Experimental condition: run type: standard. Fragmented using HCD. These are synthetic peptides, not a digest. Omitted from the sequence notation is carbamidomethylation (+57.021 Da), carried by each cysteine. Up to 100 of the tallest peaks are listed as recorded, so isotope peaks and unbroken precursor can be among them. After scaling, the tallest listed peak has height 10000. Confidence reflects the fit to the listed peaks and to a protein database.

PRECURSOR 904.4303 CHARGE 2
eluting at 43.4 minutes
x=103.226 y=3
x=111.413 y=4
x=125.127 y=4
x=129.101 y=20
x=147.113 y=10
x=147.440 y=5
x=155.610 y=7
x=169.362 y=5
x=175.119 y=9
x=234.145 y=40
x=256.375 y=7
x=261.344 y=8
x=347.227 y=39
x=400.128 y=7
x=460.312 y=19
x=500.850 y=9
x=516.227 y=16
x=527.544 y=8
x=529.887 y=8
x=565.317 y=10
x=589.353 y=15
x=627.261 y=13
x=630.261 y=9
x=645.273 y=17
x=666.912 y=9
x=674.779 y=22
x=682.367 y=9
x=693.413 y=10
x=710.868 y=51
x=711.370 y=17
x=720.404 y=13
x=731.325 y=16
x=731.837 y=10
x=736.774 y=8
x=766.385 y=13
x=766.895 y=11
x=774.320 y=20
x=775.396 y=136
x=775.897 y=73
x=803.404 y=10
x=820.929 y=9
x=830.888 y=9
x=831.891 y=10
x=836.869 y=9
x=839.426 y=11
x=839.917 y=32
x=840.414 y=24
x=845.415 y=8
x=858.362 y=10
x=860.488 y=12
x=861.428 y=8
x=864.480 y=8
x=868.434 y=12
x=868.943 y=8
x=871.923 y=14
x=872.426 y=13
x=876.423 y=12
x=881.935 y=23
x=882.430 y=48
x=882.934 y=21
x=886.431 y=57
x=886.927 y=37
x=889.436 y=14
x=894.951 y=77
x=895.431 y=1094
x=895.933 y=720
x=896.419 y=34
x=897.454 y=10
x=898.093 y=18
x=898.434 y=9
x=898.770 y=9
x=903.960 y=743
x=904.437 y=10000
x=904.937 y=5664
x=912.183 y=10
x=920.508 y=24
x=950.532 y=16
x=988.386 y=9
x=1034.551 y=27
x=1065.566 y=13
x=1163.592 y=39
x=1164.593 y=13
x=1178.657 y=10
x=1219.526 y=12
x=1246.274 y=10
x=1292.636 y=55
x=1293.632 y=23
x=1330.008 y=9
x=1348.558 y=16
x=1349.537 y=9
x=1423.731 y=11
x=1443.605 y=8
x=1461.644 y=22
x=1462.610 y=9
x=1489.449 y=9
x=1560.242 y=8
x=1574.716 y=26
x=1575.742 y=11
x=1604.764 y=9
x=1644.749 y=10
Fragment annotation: y1 (147.113), y2 (234.145), y3 (347.227), y4 (460.312), y5 (589.353), y6 (720.404), y8 (920.508), y9 (1034.551), y10 (1163.592), y11 (1292.636), y12++ (710.868), y13++ (775.396), y14++ (839.917), b4 (516.227), b5 (645.273), b6 (774.320), b10 (1219.526), b11 (1348.558), b11++ (674.779), b12 (1461.644), b12++ (731.325), b13 (1574.716), y1-H2O (129.101), y13-H2O++ (766.385), b5-H2O (627.261), b12-H2O (1443.605), b14-NH3 (1644.749), p-H2O++ (895.431), p++ (904.437), y12++ 13C (711.370), y13++ 13C (775.897), y14++ 13C (840.414), p-H2O++ 13C (895.933), p++ 13C (904.937), y10 13C (1164.593), y11 13C (1293.632)
Call: EEEKEENSLMEILSK
ID confidence: 0.99
Other candidates: -
Modified residues: none; Chemical formula: C75H126N18O31S; Matched intensity: 92%; Bonds covered: 13 of 14; Measured neutral mass: 1806.846 Da; Order not fixed by the main ion series: S8-L9